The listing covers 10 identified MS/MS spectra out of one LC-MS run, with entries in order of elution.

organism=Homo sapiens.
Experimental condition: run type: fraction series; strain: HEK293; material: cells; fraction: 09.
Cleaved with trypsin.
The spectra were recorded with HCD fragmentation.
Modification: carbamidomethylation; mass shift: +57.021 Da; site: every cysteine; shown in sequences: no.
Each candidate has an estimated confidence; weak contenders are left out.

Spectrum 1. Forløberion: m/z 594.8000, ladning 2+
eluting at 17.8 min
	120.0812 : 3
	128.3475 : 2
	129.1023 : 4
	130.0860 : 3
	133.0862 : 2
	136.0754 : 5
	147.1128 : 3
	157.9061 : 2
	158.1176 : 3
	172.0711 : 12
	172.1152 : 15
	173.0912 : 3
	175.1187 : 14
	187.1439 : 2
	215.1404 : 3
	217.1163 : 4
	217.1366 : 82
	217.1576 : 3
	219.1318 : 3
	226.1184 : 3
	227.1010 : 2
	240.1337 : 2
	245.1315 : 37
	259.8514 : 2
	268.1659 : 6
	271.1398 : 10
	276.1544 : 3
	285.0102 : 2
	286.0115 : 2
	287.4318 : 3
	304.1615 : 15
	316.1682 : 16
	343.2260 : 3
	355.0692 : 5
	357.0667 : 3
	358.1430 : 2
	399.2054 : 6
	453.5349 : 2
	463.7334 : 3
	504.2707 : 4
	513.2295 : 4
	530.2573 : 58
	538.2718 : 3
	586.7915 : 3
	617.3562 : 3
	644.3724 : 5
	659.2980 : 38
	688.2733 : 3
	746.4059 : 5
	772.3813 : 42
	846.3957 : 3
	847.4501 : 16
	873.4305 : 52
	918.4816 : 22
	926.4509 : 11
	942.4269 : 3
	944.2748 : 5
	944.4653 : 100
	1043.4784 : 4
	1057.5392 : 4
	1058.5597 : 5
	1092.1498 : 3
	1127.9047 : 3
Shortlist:
#1 MLATLEPEQ(+0.98)R: secure, 99%
Molecular formula: C50H85N13O18S; Calculated mass: 1187.5856 Da; Residues whose order the peaks leave open: M1-L2, P7-E8
Marked peaks: 173.09 [internal AT], 175.12 [y1], 187.14 [internal TL-CO], 215.14 [internal TL], 217.14 [a2], 227.10 [internal EP], 245.13 [b2], 304.16 [y2], 316.17 [b3], 399.21 [b4-H2O], 463.73 [y8-H2O²⁺], 513.23 [y4-NH3], 530.26 [y4], 659.30 [y5], 772.38 [y6], 873.43 [y7], 926.45 [y8-H2O], 944.47 [y8]

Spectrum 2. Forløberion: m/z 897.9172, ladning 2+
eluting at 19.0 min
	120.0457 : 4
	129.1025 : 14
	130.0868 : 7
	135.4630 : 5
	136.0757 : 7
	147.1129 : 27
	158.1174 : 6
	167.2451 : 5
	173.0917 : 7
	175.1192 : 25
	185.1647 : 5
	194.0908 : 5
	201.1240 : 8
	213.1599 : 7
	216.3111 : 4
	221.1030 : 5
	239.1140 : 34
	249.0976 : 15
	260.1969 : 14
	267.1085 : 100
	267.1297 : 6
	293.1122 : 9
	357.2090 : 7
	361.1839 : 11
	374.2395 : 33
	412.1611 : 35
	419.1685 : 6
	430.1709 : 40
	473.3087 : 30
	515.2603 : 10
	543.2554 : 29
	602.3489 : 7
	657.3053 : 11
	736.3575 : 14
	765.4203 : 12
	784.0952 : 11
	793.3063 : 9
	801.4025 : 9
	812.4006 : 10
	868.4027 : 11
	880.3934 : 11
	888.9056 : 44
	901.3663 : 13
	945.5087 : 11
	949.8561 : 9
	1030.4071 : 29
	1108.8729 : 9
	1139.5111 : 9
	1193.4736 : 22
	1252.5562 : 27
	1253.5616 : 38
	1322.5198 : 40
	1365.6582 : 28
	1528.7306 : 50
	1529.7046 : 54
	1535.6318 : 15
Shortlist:
#1 HQ(+0.98)YINEDEYEVNLK: secure, 99%
Molecular formula: C79H115N19O29; Calculated mass: 1793.8108 Da; Residues whose order the peaks leave open: H1-Q2, E6-D7
Marked peaks: 129.10 [y1-H2O], 130.09 [y1-NH3], 136.08 [imm Y], 147.11 [y1], 239.11 [a2], 249.10 [b2-H2O], 260.20 [y2], 267.11 [b2], 293.11 [internal Q(+0.98)Y], 357.21 [y3-NH3], 374.24 [y3], 412.16 [b3-H2O], 430.17 [b3], 473.31 [y4], 515.26 [a4], 543.26 [b4], 602.35 [y5], 657.31 [b5], 765.42 [y6], 888.91 [precursor-H2O²⁺], 901.37 [b7], 1030.41 [b8], 1193.47 [b9], 1252.56 [y10], 1253.56 [y10 isotope], 1322.52 [b10], 1365.66 [y11], 1528.73 [y12], 1535.63 [b12]

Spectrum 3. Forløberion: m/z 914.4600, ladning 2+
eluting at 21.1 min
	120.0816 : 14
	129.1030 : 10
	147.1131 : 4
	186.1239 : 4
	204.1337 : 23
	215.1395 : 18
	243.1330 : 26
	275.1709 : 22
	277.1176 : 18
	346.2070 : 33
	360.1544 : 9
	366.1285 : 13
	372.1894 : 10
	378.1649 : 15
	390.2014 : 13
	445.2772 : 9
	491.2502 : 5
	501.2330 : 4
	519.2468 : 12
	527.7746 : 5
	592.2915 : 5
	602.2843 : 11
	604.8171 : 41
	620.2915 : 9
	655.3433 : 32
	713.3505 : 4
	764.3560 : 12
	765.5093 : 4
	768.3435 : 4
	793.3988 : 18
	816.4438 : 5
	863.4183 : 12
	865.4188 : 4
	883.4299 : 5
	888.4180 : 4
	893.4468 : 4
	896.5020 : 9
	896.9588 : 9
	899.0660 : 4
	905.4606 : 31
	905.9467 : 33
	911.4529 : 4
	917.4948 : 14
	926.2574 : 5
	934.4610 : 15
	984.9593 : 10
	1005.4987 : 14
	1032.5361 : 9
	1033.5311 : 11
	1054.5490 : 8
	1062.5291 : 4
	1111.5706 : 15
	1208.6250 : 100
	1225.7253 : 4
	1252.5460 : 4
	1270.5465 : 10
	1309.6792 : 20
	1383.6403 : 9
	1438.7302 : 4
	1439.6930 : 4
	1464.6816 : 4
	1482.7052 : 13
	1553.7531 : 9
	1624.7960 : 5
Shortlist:
#1 ELFQ(+0.98)TPGHTEELVAAGK: secure, 99%
Molecular formula: C81H126N20O28; Calculated mass: 1826.9050 Da; Residues whose order the peaks leave open: E1-L2
Marked peaks: 120.08 [imm F], 129.10 [y1-H2O], 147.11 [y1], 186.12 [y2-H2O], 204.13 [y2], 215.14 [a2], 243.13 [b2], 275.17 [y3], 277.12 [internal FQ(+0.98)], 346.21 [y4], 360.15 [internal FQ(+0.98)T-H2O], 372.19 [b3-H2O], 378.16 [internal FQ(+0.98)T], 390.20 [b3], 445.28 [y5], 491.25 [a4], 501.23 [b4-H2O], 519.25 [b4], 527.77 [y10²⁺], 602.28 [b5-H2O], 604.82 [y12²⁺], 620.29 [b5], 655.34 [y13²⁺], 793.40 [y15²⁺], 816.44 [y8], 905.46 [precursor-H2O²⁺], 905.95 [precursor-NH3²⁺], 917.49 [y9], 1054.55 [y10], 1111.57 [y11], 1208.63 [y12], 1252.55 [b11-H2O], 1270.55 [b11], 1309.68 [y13], 1383.64 [b12], 1438.73 [y14], 1464.68 [b13-H2O], 1482.71 [b13], 1553.75 [b14], 1624.80 [b15]

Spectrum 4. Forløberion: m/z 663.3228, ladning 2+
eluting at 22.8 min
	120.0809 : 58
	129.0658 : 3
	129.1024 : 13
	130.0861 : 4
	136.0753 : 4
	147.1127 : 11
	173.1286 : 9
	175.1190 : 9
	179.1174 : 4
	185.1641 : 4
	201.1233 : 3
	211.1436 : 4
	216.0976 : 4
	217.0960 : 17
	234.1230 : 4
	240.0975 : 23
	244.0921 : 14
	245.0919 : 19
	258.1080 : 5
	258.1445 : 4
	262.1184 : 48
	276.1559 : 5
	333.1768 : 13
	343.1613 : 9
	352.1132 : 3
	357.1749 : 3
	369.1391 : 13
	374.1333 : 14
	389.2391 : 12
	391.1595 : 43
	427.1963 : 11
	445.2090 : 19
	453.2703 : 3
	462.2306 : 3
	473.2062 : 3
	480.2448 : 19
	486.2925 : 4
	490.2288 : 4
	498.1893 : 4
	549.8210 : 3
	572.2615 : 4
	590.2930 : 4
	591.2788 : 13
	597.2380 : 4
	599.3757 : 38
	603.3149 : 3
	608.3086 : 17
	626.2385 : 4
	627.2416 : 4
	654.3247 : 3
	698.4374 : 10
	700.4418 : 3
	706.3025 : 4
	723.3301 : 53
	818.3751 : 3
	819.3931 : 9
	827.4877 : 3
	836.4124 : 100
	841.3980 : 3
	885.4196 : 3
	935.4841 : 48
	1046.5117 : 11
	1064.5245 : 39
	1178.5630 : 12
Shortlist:
#1 FNQ(+0.98)VLDQFGEK: secure, 99%
Molecular formula: C60H88N14O20; Calculated mass: 1324.6299 Da; Residues whose order the peaks leave open: none
Marked peaks: 120.08 [imm F], 129.10 [y1-H2O], 130.09 [y1-NH3], 147.11 [y1], 216.10 [internal NQ(+0.98)-CO], 234.12 [a2], 244.09 [internal NQ(+0.98)], 245.09 [b2-NH3], 258.14 [y2-H2O], 262.12 [b2], 276.16 [y2], 333.18 [y3], 343.16 [internal NQ(+0.98)V], 357.17 [internal LDQ], 374.13 [b3-NH3], 391.16 [b3], 462.23 [y4-H2O], 473.21 [b4-NH3], 480.24 [y4], 490.23 [b4], 590.29 [y5-H2O], 591.28 [y5-NH3], 603.31 [b5], 608.31 [y5], 706.30 [y6-NH3], 723.33 [y6], 819.39 [y7-NH3], 836.41 [y7], 935.48 [y8], 1046.51 [y9-H2O], 1064.52 [y9], 1178.56 [y10]

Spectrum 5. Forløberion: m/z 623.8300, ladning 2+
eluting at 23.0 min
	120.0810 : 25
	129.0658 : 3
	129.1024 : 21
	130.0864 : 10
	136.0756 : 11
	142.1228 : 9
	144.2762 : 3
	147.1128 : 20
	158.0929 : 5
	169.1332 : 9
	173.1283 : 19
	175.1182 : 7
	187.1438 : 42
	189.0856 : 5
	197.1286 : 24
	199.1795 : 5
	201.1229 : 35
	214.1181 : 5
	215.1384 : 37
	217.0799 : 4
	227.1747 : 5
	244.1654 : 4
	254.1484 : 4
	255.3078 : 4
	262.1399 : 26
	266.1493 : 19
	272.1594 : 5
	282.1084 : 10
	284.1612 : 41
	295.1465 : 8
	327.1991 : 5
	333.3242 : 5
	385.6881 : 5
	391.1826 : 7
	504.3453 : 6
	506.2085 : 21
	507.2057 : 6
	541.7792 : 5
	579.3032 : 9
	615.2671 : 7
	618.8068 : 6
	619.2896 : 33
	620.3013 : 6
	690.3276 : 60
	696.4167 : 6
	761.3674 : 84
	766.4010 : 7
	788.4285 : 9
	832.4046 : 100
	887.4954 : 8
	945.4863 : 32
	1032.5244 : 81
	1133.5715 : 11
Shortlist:
#1 LTSLAAALDEN(+0.98)K: secure, 99%
Molecular formula: C53H91N13O21; Calculated mass: 1245.6452 Da; Residues whose order the peaks leave open: none
Marked peaks: 129.10 [y1-H2O], 130.09 [y1-NH3], 147.11 [y1], 173.13 [internal SL-CO], 187.14 [a2], 189.09 [internal TS], 197.13 [b2-H2O], 201.12 [internal SL], 214.12 [internal AAA], 215.14 [b2], 254.15 [internal SLA-H2O], 262.14 [y2], 272.16 [internal SLA], 284.16 [b3-H2O], 391.18 [y3], 506.21 [y4], 619.29 [y5], 690.33 [y6], 761.37 [y7], 832.40 [y8], 945.49 [y9], 1032.52 [y10], 1133.57 [y11]

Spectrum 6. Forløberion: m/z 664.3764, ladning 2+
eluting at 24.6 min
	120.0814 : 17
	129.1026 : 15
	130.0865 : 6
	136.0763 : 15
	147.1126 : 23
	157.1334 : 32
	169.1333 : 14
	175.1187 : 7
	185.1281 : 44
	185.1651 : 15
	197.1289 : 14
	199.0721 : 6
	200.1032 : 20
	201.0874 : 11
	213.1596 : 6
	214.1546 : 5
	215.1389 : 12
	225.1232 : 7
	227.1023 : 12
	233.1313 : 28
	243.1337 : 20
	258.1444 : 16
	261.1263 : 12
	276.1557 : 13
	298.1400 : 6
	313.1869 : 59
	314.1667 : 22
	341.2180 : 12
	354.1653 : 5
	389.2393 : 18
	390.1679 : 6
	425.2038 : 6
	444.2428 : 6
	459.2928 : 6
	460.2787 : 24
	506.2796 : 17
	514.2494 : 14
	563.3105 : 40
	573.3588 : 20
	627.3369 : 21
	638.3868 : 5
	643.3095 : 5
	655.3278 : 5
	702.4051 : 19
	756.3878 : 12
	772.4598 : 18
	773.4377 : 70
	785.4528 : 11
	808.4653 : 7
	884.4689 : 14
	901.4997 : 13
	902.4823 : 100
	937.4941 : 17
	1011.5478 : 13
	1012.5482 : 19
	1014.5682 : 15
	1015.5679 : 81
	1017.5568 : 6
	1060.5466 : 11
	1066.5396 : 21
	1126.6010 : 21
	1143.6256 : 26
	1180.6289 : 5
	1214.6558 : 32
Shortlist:
#1 IAQLEAELALQ(+0.98)K: secure, 99%
Molecular formula: C59H102N14O20; Calculated mass: 1326.7395 Da; Residues whose order the peaks leave open: none
Marked peaks: 129.10 [y1-H2O], 130.09 [y1-NH3], 147.11 [y1], 157.13 [a2], 185.13 [b2], 200.10 [internal AQ], 201.09 [internal EA], 215.14 [internal LE-CO], 225.12 [internal LE-H2O], 243.13 [internal LE], 258.14 [y2-H2O], 276.16 [y2], 313.19 [b3], 389.24 [y3], 460.28 [y4], 563.31 [y10-H2O²⁺], 573.36 [y5], 702.41 [y6], 773.44 [y7], 884.47 [y8-H2O], 902.48 [y8], 1015.57 [y9], 1126.60 [y10-NH3], 1143.63 [y10], 1214.66 [y11]

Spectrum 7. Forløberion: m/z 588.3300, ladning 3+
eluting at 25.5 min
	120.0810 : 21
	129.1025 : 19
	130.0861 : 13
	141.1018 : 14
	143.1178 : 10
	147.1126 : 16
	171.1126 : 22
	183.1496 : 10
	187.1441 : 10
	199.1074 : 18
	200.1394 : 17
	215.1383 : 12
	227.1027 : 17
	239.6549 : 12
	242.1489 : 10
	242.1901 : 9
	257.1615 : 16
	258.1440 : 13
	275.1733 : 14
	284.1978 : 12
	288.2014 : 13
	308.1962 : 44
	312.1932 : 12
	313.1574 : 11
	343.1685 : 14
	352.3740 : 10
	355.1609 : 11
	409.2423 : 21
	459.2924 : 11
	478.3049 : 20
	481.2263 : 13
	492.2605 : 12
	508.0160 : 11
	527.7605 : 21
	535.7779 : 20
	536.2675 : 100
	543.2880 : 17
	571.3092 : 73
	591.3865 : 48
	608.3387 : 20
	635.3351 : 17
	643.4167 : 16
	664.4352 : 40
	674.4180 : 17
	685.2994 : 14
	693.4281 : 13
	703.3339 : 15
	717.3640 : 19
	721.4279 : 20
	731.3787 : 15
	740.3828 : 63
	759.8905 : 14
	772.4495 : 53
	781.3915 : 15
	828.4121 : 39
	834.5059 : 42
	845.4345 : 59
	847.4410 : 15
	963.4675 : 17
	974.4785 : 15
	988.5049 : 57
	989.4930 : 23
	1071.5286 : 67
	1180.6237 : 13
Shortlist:
#1 LGLPPLTPEQQ(+0.98)EALQK: probable, 85%
Molecular formula: C79H131N19O26; Calculated mass: 1761.9513 Da; Residues whose order the peaks leave open: L1-G2, Q10-E12, A13-L14
Marked peaks: 129.10 [y1-H2O], 130.09 [y1-NH3], 143.12 [a2], 147.11 [y1], 171.11 [b2], 187.14 [internal LT-CO], 199.11 [internal TP], 215.14 [internal LT], 227.10 [internal PE], 242.15 [internal LQ], 257.16 [y2-H2O], 258.14 [y2-NH3], 275.17 [y2], 284.20 [b3], 308.20 [internal LPP], 312.19 [internal PLT], 355.16 [internal PEQ], 409.24 [internal PPLT], 459.29 [y4], 478.30 [b5], 527.76 [y9-NH3²⁺], 536.27 [y9²⁺], 571.31 [y5-NH3], 591.39 [b6], 635.34 [internal PPLTPE], 674.42 [b7-H2O], 731.38 [y13-H2O²⁺], 740.38 [y13²⁺], 828.41 [y7-NH3], 845.43 [y7], 974.48 [y8], 1071.53 [y9]

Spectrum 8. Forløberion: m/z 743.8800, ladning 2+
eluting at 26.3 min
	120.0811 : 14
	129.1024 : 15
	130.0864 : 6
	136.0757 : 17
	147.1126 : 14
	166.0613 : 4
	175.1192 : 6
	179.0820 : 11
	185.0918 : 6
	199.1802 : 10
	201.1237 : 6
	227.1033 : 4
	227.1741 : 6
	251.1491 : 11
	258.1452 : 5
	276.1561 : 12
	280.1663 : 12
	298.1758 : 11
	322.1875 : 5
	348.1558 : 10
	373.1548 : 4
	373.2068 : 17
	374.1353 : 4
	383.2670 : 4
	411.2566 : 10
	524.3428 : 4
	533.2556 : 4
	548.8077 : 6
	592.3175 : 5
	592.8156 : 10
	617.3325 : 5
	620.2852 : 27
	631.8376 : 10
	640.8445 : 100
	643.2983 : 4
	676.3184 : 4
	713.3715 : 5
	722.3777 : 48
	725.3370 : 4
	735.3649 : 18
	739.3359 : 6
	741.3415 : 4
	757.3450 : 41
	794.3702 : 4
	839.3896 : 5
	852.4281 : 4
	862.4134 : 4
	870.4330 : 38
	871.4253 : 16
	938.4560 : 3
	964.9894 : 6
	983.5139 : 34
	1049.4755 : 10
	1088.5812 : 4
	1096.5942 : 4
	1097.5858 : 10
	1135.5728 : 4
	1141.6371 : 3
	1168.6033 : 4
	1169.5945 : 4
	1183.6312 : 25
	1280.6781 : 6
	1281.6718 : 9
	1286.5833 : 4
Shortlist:
#1 (+43.01)-YPSLLLHSQEEK: secure, 99%
Molecular formula: C66H103N17O22; Calculated mass: 1485.7464 Da; Residues whose order the peaks leave open: Q9-E10
Marked peaks: 129.10 [y1-H2O], 130.09 [y1-NH3], 136.08 [imm Y], 147.11 [y1], 179.08 [a1], 185.09 [internal PS], 199.18 [internal LL-CO], 201.12 [internal SL], 227.17 [internal LL], 251.15 [internal LH], 258.15 [y2-H2O], 276.16 [y2], 280.17 [internal PSL-H2O], 298.18 [internal PSL], 373.15 [b3-H2O], 411.26 [internal PSLL], 524.34 [internal PSLLL], 533.26 [y4], 548.81 [y9²⁺], 592.32 [y10²⁺], 617.33 [b5], 620.29 [y5], 631.84 [y11-H2O²⁺], 640.84 [y11²⁺], 735.36 [precursor-NH3²⁺], 739.34 [y6-H2O], 757.35 [y6], 852.43 [y7-H2O], 870.43 [y7], 983.51 [y8], 1096.59 [y9], 1183.63 [y10], 1280.68 [y11]

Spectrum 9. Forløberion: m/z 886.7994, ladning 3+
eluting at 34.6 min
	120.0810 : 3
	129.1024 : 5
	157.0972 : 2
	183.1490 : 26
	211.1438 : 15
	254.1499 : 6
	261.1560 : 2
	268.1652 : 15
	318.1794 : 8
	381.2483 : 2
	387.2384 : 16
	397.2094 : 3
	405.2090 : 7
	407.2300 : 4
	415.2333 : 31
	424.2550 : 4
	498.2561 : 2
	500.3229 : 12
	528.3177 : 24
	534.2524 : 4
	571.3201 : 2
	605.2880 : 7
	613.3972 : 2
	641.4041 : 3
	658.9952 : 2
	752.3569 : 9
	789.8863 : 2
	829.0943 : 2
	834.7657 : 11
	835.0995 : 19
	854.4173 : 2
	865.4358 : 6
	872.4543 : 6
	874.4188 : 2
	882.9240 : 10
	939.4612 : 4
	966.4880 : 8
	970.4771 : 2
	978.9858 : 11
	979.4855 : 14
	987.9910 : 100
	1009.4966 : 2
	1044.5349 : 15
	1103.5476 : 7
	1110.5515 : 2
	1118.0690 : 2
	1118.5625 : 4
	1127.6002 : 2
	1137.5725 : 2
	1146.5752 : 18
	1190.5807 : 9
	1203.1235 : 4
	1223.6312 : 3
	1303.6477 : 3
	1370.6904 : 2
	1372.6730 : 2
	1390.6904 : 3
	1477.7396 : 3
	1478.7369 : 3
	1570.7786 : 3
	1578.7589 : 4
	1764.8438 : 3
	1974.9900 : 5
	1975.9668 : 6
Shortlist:
#1 (+43.01)-IPIGFIPLGETSSLSHTLFAESGNK: secure, 99%
Molecular formula: C120H188N30O38; Calculated mass: 2657.3701 Da; Residues whose order the peaks leave open: S13-L14, N24-K25
Marked peaks: 120.08 [imm F], 129.10 [a1], 157.10 [b1], 183.15 [internal PI-CO], 211.14 [internal PI], 254.15 [b2], 261.16 [y2], 268.17 [internal PIG], 318.18 [y3], 381.25 [internal IPLG], 397.21 [internal PLGE], 405.21 [y4], 415.23 [internal PIGF], 424.26 [b4], 498.26 [internal PLGET], 528.32 [internal PIGFI], 534.25 [y5], 571.32 [b5], 605.29 [y6], 752.36 [y7], 789.89 [y15²⁺], 834.77 [y24³⁺], 835.10 [y24³⁺ isotope], 854.42 [y16²⁺], 865.44 [y8], 874.42 [y17-NH3²⁺], 882.92 [y17²⁺], 939.46 [y18²⁺], 966.49 [y9], 978.99 [y19-H2O²⁺], 979.49 [y19-NH3²⁺], 987.99 [y19²⁺], 1044.53 [y20²⁺], 1103.55 [y10], 1118.07 [y21²⁺], 1118.56 [y21²⁺ isotope], 1127.60 [b21²⁺], 1137.57 [y22-H2O²⁺], 1146.58 [y22²⁺], 1190.58 [y11], 1203.12 [y23²⁺], 1372.67 [y13-H2O], 1390.69 [y13], 1477.74 [y14], 1478.74 [y14 isotope], 1578.76 [y15], 1764.84 [y17], 1974.99 [y19]

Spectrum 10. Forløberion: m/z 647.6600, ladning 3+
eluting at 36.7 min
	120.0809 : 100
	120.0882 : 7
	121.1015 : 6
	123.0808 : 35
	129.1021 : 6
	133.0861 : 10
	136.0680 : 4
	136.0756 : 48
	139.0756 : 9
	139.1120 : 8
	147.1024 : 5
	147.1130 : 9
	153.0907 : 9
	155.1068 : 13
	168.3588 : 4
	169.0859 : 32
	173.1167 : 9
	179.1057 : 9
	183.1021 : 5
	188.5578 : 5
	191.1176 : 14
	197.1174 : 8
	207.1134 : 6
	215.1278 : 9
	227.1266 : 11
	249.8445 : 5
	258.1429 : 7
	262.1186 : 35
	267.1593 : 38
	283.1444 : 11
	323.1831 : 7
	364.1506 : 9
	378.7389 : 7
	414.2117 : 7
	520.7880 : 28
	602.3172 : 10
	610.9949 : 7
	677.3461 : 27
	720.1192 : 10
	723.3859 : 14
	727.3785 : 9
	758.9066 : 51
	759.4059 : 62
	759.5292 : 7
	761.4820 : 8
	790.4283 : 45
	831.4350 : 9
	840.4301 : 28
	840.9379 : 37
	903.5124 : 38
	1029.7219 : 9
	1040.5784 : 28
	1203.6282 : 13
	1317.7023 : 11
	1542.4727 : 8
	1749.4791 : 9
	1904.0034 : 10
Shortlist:
#1 (+43.01)-AFYAELYHIISSNLEK: secure, 99%
Molecular formula: C90H133N21O27; Calculated mass: 1939.9680 Da; Residues whose order the peaks leave open: A1-F2, E5-L6, S11-E15
Marked peaks: 120.08 [imm F], 129.10 [y1-H2O], 136.08 [imm Y], 147.11 [y1], 258.14 [y2-H2O], 262.12 [b2], 364.15 [internal YAE], 414.21 [internal LYH], 520.79 [y9²⁺], 602.32 [y10²⁺], 677.35 [y6], 723.39 [y12²⁺], 758.91 [y13²⁺], 759.41 [y13²⁺ isotope], 790.43 [y7], 831.44 [y14-H2O²⁺], 840.43 [y14²⁺], 840.94 [y14²⁺ isotope], 903.51 [y8], 1040.58 [y9], 1203.63 [y10]